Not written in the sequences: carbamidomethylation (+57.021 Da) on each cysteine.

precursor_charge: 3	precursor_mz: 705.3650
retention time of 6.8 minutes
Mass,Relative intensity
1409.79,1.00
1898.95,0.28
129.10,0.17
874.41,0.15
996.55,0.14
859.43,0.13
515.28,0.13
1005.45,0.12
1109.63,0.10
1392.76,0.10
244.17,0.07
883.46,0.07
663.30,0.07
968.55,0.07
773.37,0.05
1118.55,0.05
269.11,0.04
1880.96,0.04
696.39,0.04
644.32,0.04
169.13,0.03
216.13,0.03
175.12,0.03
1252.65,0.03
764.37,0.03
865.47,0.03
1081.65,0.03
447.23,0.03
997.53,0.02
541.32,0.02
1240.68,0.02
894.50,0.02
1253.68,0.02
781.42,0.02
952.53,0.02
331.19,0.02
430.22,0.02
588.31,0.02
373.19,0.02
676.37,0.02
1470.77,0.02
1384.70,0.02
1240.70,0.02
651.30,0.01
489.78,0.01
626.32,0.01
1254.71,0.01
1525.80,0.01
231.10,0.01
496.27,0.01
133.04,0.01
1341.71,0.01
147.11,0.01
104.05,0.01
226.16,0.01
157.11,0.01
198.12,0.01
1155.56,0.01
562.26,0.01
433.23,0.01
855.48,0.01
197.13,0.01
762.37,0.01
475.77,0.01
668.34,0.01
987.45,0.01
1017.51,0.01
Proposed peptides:
1) SKSERPPTILMTEEPSSPK, 99%
Precursor error: +0.3 ppm
Backbone bonds with an ion: 12 of 18
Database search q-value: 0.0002
Residues the ladder does not order: S1-K2, S3-R5, P6-T8, P15-S16
Annotation:
ion	m/z
M immonium	104.05
y1-H2O	129.10
y1	147.11
b2-H2O	198.12
b2	216.13
y2-H2O	226.16
internal TE	231.10
y2	244.17
y3	331.19
internal SER	373.19
b8-H2O++	433.23
b9-H2O++	489.78
y5	515.28
b5	588.31
y6-H2O	626.32
y6	644.32
b6-NH3	668.34
y7	773.37
y8	874.41
b8	883.46
a9	968.55
y9-H2O	987.45
b9	996.55
y9	1005.45
b10	1109.63
y10	1118.55
b11	1240.68
b12	1341.71
b13	1470.77
y17	1898.95

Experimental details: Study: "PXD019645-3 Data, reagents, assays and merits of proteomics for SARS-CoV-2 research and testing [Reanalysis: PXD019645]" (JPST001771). Recorded for this sample: material: cells. Proteins were proteolysed with trypsin. The experiment used Orbitrap Fusion Lumos as its mass spectrometer.